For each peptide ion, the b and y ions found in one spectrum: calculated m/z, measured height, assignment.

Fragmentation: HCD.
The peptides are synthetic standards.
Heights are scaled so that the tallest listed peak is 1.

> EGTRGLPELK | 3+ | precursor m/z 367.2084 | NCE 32
[147.113] 0.56 <y1>
[187.071] 0.01 <b2>
[243.650] 0.48 <y4++>
[260.197] 1.00 <y2>
[356.193] 0.01 <b7++>
[389.239] 0.20 <y3>
[406.753] 0.01 <y7++>
[485.788] 0.04 <y9++>
[486.292] 0.92 <y4>
[501.242] 0.03 <b5>
[614.326] 0.04 <b6>
[656.398] 0.01 <y6>
[711.378] 0.11 <b7>
[840.421] 0.01 <b8>

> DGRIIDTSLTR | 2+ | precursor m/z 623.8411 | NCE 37
[173.056] 0.05 <b2>
[175.119] 0.37 <y1>
[276.167] 0.03 <y2>
[329.157] 0.17 <b3>
[335.680] 0.01 <b6++>
[386.203] 0.01 <b7++>
[389.251] 0.03 <y3>
[403.224] 0.01 <y7++>
[429.719] 0.01 <b8++>
[442.241] 0.03 <b4>
[476.283] 0.05 <y4>
[536.785] 0.01 <b10++>
[537.817] 0.02 <y9++>
[555.325] 0.16 <b5>
[566.328] 1.00 <y10++>
[577.330] 0.62 <y5>
[670.352] 0.37 <b6>
[692.357] 0.25 <y6>
[771.400] 0.04 <b7>
[805.441] 0.27 <y7>
[858.432] 0.11 <b8>
[918.525] 0.19 <y8>
[971.516] 0.07 <b9>
[1072.563] 0.03 <b10>

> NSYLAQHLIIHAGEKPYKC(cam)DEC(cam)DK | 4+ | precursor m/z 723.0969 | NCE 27
[147.113] 0.15 <y1>
[202.082] 0.27 <b2>
[365.146] 0.43 <b3>
[464.238] 0.09 <b8++>
[478.230] 0.13 <b4>
[551.213] 0.10 <y4>
[579.584] 0.19 <y14+++>
[617.278] 0.21 <y15+++>
[645.851] 0.13 <b11++>
[654.973] 0.13 <y16+++>
[671.792] 0.12 <y10++>
[738.354] 0.28 <y18+++>
[764.824] 0.12 <y12++>
[781.040] 0.16 <y19+++>
[800.343] 0.26 <y13++>
[804.719] 1.00 <y20+++>
[842.414] 0.95 <y21+++>
[868.872] 0.29 <y14++>
[896.768] 0.63 <y22+++>
[925.414] 0.21 <y15++>
[981.956] 0.13 <y16++>
[1038.498] 0.18 <y17++>

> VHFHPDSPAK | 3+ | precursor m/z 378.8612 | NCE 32
[147.113] 0.76 <y1>
[158.105] 0.01 <y3++>
[218.150] 0.24 <y2>
[237.135] 1.00 <b2>
[261.135] 0.04 <b4++>
[307.661] 0.64 <y6++>
[315.203] 0.96 <y3>
[367.174] 0.29 <b6++>
[376.190] 0.14 <y7++>
[384.203] 0.80 <b3>
[402.235] 0.87 <y4>
[410.690] 0.37 <b7++>
[449.725] 0.04 <y8++>
[459.217] 0.05 <b8++>
[517.262] 0.64 <y5>
[518.254] 0.20 <y9++>
[521.262] 0.28 <b4>
[614.314] 0.97 <y6>
[733.342] 0.14 <b6>
[751.373] 0.11 <y7>
[820.374] 0.08 <b7>
[898.442] 0.05 <y8>

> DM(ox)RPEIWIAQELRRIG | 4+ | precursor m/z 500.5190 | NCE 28
[189.123] 0.04 <y2>
[307.708] 0.02 <y5++>
[323.137] 0.09 <b5++>
[352.549] 0.04 <y9+++>
[379.679] 0.04 <b6++>
[414.575] 0.13 <y10+++>
[419.171] 0.02 <b3>
[436.259] 0.08 <y7++>
[452.270] 0.02 <y11+++>
[471.778] 0.74 <y8++>
[472.718] 0.08 <b7++>
[495.284] 0.02 <y12+++>
[527.635] 0.03 <y13+++>
[528.320] 1.00 <y9++>
[579.669] 0.10 <y14+++>
[621.359] 0.83 <y10++>
[628.681] 0.04 <y15+++>
[645.266] 0.17 <b5>
[677.901] 0.06 <y11++>
[758.350] 0.27 <b6>
[790.949] 0.02 <y13++>
[944.429] 0.06 <b7>

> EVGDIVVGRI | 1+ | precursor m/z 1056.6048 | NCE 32
[229.118] 0.02 <b2>
[286.140] 0.03 <b3>
[288.203] 0.02 <y2>
[345.224] 0.05 <y3>
[401.167] 0.12 <b4>
[444.293] 0.04 <y4>
[514.251] 0.20 <b5>
[543.361] 0.25 <y5>
[613.319] 0.14 <b6>
[656.445] 1.00 <y6>
[712.388] 0.06 <b7>
[771.472] 0.02 <y7>
[828.494] 0.03 <y8>
[925.510] 0.28 <b9>
[927.562] 0.20 <y9>

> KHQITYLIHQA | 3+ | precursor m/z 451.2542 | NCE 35
[197.614] 0.06 <b3++>
[218.114] 0.23 <y2>
[254.156] 0.03 <b4++>
[266.161] 0.20 <b2>
[304.679] 0.04 <b5++>
[355.172] 1.00 <y3>
[386.211] 0.04 <b6++>
[394.220] 0.37 <b3>
[468.257] 0.37 <y4>
[499.295] 0.08 <b8++>
[507.304] 0.12 <b4>
[567.825] 0.01 <b9++>
[581.341] 0.32 <y5>
[608.352] 0.11 <b5>
[744.404] 0.21 <y6>
[771.415] 0.08 <b6>
[845.452] 0.05 <y7>
[884.499] 0.05 <b7>
[997.583] 0.04 <b8>

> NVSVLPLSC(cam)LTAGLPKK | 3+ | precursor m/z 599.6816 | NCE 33
[147.113] 0.06 <y1>
[214.119] 0.28 <b2>
[275.208] 0.04 <y2>
[301.151] 0.04 <b3>
[372.261] 0.32 <y3>
[400.219] 0.02 <b4>
[485.345] 0.02 <y4>
[494.286] 0.02 <y9++>
[513.303] 0.03 <b5>
[537.802] 0.05 <y10++>
[542.366] 0.11 <y5>
[594.344] 0.04 <y11++>
[610.356] 0.01 <b6>
[613.403] 0.11 <y6>
[642.871] 1.00 <y12++>
[699.413] 0.28 <y13++>
[714.451] 0.20 <y7>
[748.947] 0.02 <y14++>
[792.463] 0.07 <y15++>
[827.535] 0.10 <y8>
[970.503] 0.01 <b9>
[987.566] 0.11 <y9>
[1074.598] 0.31 <y10>
[1187.682] 0.10 <y11>
[1284.734] 0.48 <y12>
[1397.818] 0.03 <y13>

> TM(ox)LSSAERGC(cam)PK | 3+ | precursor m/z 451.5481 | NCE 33
[147.113] 0.14 <y1>
[244.166] 0.14 <y2>
[249.090] 0.20 <b2>
[409.203] 0.08 <y7++>
[452.719] 0.07 <y8++>
[496.235] 0.59 <y9++>
[552.777] 1.00 <y10++>
[626.295] 0.15 <y11++>
[817.398] 0.06 <y7>
[904.431] 0.08 <y8>
[991.463] 0.06 <y9>

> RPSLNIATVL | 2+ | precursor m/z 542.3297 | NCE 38
[132.102] 0.17 <y1>
[231.170] 0.18 <y2>
[254.161] 0.04 <b2>
[284.664] 0.08 <b5++>
[341.206] 0.11 <b6++>
[376.724] 0.02 <b7++>
[427.248] 0.07 <b8++>
[454.277] 0.14 <b4>
[568.320] 1.00 <b5>
[681.404] 0.59 <b6>
[752.441] 0.39 <b7>
[853.489] 0.51 <b8>
[952.557] 0.07 <b9>

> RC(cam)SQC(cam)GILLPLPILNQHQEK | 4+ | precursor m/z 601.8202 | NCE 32
[147.113] 0.07 <y1>
[266.618] 0.03 <b4++>
[375.145] 0.06 <b6++>
[404.171] 0.03 <b3>
[404.214] 0.03 <y3>
[431.687] 0.13 <b7++>
[439.582] 0.05 <y11+++>
[488.229] 0.06 <b8++>
[532.230] 0.10 <b4>
[541.273] 0.06 <y4>
[553.801] 1.00 <y9++>
[610.343] 0.08 <y10++>
[658.870] 0.39 <y11++>
[669.331] 0.04 <y5>
[692.260] 0.04 <b5>
[710.375] 0.02 <b18+++>
[715.412] 0.10 <y12++>
[749.282] 0.46 <b6>
[771.954] 0.02 <y13++>
[783.374] 0.11 <y6>
[862.366] 0.31 <b7>
[896.458] 0.16 <y7>
[975.450] 0.24 <b8>
[1009.543] 0.04 <y8>
[1088.534] 0.06 <b9>
[1106.595] 0.46 <y9>
[1316.732] 0.10 <y11>

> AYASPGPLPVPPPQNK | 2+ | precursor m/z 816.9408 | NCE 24
[147.113] 0.02 <y1>
[235.108] 0.14 <b2>
[261.156] 0.03 <y2>
[306.145] 0.12 <b3>
[393.177] 0.14 <b4>
[486.267] 0.03 <y4>
[490.230] 0.02 <b5>
[543.819] 0.04 <y10++>
[547.251] 0.03 <b6>
[583.320] 0.07 <y5>
[620.856] 1.00 <y12++>
[644.304] 0.02 <b7>
[664.372] 0.25 <y13++>
[680.373] 0.91 <y6>
[699.891] 0.05 <y14++>
[757.388] 0.09 <b8>
[876.494] 0.21 <y8>
[953.509] 0.34 <b10>
[1050.562] 0.02 <b11>
[1086.631] 0.10 <y10>
[1143.652] 0.08 <y11>
[1240.705] 0.36 <y12>
[1327.737] 0.03 <y13>
[1398.774] 0.03 <y14>